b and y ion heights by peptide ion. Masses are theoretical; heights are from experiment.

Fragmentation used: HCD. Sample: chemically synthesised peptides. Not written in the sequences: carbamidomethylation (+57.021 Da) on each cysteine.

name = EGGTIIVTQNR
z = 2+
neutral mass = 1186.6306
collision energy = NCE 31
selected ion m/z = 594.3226
#M/Z int Annotation
175.119 15 y1
187.071 3 b2
244.093 5 b3
289.162 5 y2
345.140 14 b4
417.220 9 y3
458.225 7 b5
518.268 51 y4
571.309 3 b6
617.337 91 y5
730.421 100 y6
843.505 29 y7
1001.574 3 y9
1058.595 1 y10

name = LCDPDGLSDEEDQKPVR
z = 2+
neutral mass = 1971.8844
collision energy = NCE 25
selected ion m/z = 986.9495
#M/Z int Annotation
175.119 4 y1
274.122 3 b2
371.240 15 y3
389.149 9 b3
499.335 3 y4
601.229 8 b5
627.394 14 y5
658.250 3 b6
686.839 7 y12++
742.421 3 y6
771.334 13 b7
792.879 100 y14++
850.392 21 y15++
858.366 2 b8
871.463 3 y7
930.407 5 y16++
973.393 4 b9
1000.506 6 y8
1115.533 4 y9
1202.565 17 y10
1231.478 2 b11
1346.505 8 b12
1372.670 8 y12
1487.697 2 y13
1584.750 7 y14
1602.659 5 b14
1699.777 3 y15

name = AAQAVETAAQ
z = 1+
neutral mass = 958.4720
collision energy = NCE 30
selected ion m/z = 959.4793
#M/Z int Annotation
143.081 4 b2
147.076 24 y1
218.114 53 y2
441.246 100 b5
519.241 17 y5
570.288 4 b6
671.336 7 b7
742.373 13 b8
813.410 13 b9

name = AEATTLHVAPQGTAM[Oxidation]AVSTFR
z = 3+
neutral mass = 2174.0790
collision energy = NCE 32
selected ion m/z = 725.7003
#M/Z int Annotation
175.119 15 y1
201.087 84 b2
272.124 17 b3
322.187 8 y2
373.172 7 b4
412.219 2 b8++
414.208 11 y7++
423.235 13 y3
447.738 3 b9++
449.726 5 y8++
510.267 89 y4
560.293 7 b11++
587.304 7 b6
588.804 8 b12++
592.790 3 y11++
609.336 85 y5
639.328 11 b13++
641.316 28 y12++
674.846 6 b14++
676.835 2 y13++
680.373 100 y6
724.362 25 b7
748.364 5 b15++
794.899 5 y15++
823.431 40 b8
827.408 54 y7
851.441 3 y16++
894.468 86 b9
898.445 26 y8
901.965 3 y17++
952.488 7 y18++
988.007 8 y19++
991.521 3 b10
999.493 6 y9
1052.528 2 y20++
1056.514 22 y10
1119.579 12 b11
1176.601 8 b12
1184.573 3 y11
1277.648 4 b13
1281.626 12 y12
1348.686 4 b14
1352.663 8 y13
1451.731 3 y14

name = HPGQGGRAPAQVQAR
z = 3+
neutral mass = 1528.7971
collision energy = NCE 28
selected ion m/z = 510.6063
#M/Z int Annotation
175.119 2 y1
235.119 38 b2
345.675 1 b7++
385.219 1 y7++
555.810 7 y11++
619.839 13 y12++
648.350 99 y13++
696.876 100 y14++
769.432 2 y7
840.469 1 y8

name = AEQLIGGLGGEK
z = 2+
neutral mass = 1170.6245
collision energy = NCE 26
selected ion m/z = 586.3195
#M/Z int Annotation
147.113 2 y1
201.087 18 b2
329.146 45 b3
333.177 3 y3
365.708 4 y8++
390.198 9 y4
442.230 33 b4
486.280 7 y10++
503.282 2 y5
555.314 9 b5
560.304 13 y6
612.335 2 b6
617.325 100 y7
730.409 65 y8
843.493 36 y9
971.552 17 y10

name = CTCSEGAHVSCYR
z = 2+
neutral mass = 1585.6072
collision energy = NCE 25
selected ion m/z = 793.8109
#M/Z int Annotation
175.119 8 y1
262.086 16 b2
338.182 10 y2
422.116 20 b3
475.219 6 y8++
498.213 16 y3
509.148 16 b4
583.256 7 y10++
585.245 100 y4
638.191 14 b5
663.272 41 y11++
684.313 40 y5
713.796 28 y12++
766.249 8 b7
821.372 73 y6
892.409 16 y7
903.308 37 b8
949.431 66 y8
1002.377 52 b9
1078.474 19 y9
1089.409 13 b10
1165.505 37 y10
1325.536 24 y11
1412.503 10 b12